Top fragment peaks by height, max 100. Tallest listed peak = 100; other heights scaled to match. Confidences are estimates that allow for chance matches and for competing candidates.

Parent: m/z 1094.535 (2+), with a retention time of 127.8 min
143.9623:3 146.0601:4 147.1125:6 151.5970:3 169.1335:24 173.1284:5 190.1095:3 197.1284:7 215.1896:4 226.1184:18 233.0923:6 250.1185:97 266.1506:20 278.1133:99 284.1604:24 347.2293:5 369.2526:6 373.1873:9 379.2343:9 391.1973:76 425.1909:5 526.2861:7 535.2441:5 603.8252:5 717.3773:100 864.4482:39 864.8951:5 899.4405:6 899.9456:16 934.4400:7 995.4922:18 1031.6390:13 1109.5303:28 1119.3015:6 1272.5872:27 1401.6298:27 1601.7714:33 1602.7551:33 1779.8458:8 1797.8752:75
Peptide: NYIPVSIEYNMFPASDTVK (99%)
Formula: C100H150N22O31S | Theoretical neutral mass: 2187.0558 Da | Share of listed intensity explained: 78% | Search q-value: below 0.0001 | Protein: Uncharacterized protein (B9G79_10965, A0A1Z3N9B5) | Species: Bdellovibrio bacteriovorus | Precursor neutral mass: 2187.055 Da | Residues the ladder does not order: N1-Y2, P4-I7, P13-D16, T17-V18
What each peak is:
m/z 147.1125: y1
m/z 169.1335: int PV-CO
m/z 197.1284: int PV
m/z 250.1185: a2
m/z 266.1506: int PVS-H2O
m/z 278.1133: b2
m/z 284.1604: int PVS
m/z 347.2293: y3
m/z 373.1873: b3-H2O
m/z 391.1973: b3
m/z 526.2861: int PVSIE
m/z 717.3773: y7
m/z 864.4482: y8
m/z 899.4405: y16++
m/z 995.4922: y9
m/z 1109.5303: y10
m/z 1272.5872: y11
m/z 1401.6298: y12
m/z 1797.8752: y16

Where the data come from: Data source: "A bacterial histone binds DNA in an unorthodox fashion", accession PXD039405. Sample details: organism: Bdellovibrio bacteriovorus; material: cells; extract: whole cell extract; method: Q Exactive, HCD, 120 min gradient. The proteins were cleaved with trypsin. Fragmentation was carried out by HCD.